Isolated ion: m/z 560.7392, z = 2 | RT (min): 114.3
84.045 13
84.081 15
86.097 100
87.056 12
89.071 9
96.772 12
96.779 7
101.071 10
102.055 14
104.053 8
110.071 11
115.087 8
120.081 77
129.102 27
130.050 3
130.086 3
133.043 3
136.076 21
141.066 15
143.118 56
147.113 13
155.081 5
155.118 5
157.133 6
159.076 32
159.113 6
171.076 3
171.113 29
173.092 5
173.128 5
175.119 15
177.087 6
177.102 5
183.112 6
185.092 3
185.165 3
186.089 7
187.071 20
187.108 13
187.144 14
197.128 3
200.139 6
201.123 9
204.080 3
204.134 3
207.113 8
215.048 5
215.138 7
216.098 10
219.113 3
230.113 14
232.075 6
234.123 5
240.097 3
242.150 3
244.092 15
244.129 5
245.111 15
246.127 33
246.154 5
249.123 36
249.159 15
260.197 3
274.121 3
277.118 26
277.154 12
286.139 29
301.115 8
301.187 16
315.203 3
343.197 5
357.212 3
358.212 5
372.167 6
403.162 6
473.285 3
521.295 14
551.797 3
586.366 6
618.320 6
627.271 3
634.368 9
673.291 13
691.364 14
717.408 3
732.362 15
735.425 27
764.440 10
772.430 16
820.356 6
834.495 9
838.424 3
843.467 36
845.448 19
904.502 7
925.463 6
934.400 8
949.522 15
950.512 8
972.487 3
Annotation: 245.111 is y2 | 673.291 is y6 | 820.356 is y7 | 934.400 is y8 | 187.071 is b2 | 301.115 is b3 | 130.050 is y1-H2O | 159.076 is a2 | 84.045 is imm(E-H2O) | 87.056 is imm(N) | 102.055 is imm(E) | 110.071 is imm(H) | 120.081 is imm(F)
Proposed peptide: GENFSHFGPE
Match confidence: 35%
Runners-up: none close

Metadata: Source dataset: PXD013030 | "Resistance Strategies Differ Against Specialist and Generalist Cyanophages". Recorded for this sample: organism: Synechococcus; treatment: cyanophage infection. The protease used was trypsin. The spectra come from Q Exactive, and fragmentation was by HCD.